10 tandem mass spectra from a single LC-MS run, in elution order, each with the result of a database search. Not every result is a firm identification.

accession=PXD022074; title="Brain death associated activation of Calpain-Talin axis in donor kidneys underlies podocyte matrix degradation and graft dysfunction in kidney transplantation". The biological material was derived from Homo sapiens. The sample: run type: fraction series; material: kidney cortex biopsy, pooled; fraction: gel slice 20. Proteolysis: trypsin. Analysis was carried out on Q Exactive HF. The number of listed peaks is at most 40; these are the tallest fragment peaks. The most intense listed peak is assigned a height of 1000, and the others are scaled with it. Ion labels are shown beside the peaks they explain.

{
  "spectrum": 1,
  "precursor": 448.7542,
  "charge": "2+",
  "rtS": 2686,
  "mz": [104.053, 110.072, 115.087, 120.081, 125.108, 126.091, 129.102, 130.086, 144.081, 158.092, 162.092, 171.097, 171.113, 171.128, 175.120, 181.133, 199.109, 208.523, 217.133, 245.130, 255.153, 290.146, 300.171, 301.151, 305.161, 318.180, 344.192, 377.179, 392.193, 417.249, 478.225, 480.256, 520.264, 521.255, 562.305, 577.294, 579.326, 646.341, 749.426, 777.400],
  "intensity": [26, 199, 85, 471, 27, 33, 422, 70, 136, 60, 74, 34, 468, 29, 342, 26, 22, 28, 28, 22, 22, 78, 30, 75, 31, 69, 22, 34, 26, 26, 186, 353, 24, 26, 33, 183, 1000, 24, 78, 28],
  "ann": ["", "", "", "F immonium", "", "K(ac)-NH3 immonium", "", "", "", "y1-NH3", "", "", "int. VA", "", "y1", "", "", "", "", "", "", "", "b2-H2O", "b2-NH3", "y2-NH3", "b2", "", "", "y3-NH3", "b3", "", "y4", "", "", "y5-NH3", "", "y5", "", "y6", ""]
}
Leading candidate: FK(ac)VASFR (70%); else (ac)-FKVASFR (20%)

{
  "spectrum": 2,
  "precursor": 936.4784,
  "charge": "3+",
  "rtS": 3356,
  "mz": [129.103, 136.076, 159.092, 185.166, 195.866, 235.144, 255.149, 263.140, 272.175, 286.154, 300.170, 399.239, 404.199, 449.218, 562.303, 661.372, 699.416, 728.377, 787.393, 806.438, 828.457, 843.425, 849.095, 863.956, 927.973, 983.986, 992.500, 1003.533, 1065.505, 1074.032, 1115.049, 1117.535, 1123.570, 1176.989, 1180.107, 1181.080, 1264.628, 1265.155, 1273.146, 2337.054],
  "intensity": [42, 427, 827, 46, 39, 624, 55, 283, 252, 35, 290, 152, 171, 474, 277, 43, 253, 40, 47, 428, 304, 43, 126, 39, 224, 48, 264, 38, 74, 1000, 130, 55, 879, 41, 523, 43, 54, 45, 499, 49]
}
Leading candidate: unassigned

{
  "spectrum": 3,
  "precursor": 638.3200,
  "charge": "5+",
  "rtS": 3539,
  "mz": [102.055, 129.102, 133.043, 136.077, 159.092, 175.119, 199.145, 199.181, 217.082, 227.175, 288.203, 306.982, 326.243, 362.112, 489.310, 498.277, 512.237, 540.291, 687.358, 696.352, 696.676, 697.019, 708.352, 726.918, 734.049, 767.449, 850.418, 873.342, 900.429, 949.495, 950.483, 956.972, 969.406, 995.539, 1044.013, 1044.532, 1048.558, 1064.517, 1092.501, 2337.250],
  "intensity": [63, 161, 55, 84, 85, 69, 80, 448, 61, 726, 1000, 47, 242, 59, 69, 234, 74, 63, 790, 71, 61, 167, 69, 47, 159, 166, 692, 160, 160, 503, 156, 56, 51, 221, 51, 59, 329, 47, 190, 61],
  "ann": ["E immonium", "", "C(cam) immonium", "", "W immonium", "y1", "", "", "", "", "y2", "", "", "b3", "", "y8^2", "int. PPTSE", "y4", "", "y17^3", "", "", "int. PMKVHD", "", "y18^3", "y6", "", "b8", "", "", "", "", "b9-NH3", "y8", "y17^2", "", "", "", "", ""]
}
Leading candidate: NSC(cam)PPTSELLGTSDRLFWEPMKVHDIR selected as M+2 (90%)
Backbone bonds with an ion: 9 of 26 | Order not shown by the fragments: N1-C3, P4-E8, G11-E19, P20-M21, K22-V23, H24-D25

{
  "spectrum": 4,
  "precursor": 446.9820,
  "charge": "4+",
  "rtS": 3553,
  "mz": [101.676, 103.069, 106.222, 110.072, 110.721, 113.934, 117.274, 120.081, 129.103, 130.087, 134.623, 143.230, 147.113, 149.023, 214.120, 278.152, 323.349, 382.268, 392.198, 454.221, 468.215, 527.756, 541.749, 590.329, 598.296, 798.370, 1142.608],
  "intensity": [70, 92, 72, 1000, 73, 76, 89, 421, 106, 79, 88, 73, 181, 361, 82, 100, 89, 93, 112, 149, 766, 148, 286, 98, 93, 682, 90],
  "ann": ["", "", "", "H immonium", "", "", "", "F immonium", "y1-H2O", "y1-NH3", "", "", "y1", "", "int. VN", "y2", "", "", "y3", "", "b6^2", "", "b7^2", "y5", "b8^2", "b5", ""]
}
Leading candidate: (+26)-YREWHHFLVVNMK (85%)
Backbone bonds with an ion: 7 of 12 | Order not shown by the fragments: Y1-H5

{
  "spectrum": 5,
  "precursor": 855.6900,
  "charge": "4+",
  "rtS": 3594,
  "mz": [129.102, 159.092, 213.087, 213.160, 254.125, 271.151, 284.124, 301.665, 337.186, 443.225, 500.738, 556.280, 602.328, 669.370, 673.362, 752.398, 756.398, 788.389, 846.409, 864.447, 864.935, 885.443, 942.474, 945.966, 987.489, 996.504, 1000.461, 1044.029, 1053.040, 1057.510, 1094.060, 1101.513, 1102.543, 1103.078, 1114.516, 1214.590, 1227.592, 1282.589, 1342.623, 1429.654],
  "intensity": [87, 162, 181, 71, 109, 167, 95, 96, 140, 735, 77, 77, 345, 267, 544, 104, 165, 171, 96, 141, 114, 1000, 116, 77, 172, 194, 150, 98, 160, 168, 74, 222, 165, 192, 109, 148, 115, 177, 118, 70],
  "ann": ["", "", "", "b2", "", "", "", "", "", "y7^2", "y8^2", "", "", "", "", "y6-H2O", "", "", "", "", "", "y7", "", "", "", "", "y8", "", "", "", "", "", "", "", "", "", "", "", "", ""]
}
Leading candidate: LVQDVVEYLESTVRPFVSLQDDDYFATLR selected as M+2 (50%)

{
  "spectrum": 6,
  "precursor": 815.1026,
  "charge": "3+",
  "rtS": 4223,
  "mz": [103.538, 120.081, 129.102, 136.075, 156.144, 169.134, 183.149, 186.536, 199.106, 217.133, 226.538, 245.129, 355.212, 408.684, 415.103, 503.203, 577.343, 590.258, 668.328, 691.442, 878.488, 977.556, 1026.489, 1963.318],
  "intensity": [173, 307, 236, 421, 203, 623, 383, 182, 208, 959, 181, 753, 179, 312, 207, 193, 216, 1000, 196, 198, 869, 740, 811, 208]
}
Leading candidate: no peptide assigned

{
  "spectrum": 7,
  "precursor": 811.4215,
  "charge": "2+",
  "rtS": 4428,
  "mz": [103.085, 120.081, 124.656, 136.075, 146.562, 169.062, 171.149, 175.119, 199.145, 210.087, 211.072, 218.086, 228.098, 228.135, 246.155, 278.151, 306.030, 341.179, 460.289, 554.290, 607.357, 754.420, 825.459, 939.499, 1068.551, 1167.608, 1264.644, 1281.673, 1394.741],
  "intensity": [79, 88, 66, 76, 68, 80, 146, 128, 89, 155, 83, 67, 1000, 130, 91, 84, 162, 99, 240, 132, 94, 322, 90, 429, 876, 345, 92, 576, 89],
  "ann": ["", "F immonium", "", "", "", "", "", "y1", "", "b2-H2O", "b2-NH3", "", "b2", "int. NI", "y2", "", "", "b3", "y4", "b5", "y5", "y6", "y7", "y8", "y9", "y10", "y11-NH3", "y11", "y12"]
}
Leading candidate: (ac)-ANINVENAFFTLAR (80%)

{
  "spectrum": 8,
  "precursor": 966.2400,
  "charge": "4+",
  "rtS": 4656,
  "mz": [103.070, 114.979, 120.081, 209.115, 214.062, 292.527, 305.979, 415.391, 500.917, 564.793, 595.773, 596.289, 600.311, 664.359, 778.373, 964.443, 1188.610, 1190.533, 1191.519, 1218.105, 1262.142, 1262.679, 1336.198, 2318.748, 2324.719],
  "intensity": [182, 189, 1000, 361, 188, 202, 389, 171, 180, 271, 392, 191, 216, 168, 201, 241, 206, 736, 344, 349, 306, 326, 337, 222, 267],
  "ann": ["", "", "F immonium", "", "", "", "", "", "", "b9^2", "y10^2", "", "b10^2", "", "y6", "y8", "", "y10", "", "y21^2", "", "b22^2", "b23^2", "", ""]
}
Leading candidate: EDFQRIPELAINPLGDRIIN(deam)AFFPEGEDQVNFR selected as M+1 (50%); else EDFQRIPELAIN(deam)PLGDRIINAFFPEGEDQVNFR selected as M+1 (5%)

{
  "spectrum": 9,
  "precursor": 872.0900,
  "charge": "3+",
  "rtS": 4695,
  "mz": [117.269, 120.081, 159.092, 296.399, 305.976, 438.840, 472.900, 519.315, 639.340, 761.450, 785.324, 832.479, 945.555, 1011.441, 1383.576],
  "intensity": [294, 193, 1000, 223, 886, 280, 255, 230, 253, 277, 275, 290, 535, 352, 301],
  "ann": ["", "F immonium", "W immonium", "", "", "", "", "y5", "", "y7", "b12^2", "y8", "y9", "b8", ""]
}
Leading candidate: FRFC(cam)GDLDC(cam)PDWVLAEISTLAK selected as M+1 (90%)
Backbone bonds with an ion: 6 of 21 | Order not shown by the fragments: F1-D8, C9-W12, E16-I17, S18-K22

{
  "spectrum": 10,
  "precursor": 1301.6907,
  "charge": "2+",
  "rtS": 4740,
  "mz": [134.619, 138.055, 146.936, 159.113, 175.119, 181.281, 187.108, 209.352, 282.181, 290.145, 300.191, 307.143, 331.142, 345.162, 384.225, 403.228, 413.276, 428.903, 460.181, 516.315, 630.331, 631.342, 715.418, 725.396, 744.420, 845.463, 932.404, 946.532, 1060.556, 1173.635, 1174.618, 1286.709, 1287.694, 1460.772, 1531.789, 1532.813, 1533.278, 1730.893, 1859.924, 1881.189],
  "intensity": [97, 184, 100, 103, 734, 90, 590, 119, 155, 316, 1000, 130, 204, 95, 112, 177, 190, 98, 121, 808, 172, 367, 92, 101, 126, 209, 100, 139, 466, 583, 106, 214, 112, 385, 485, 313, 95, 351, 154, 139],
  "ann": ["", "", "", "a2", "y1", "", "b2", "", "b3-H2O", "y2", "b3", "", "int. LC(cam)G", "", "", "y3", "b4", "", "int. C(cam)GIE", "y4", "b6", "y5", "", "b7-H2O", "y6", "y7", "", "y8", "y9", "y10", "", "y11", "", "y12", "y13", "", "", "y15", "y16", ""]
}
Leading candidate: SVLLC(cam)GIEAQAC(pam)ILNTTLDLLDR (90%)
Backbone bonds with an ion: 19 of 22 | Order not shown by the fragments: S1-V2, C5-G6, A9-Q10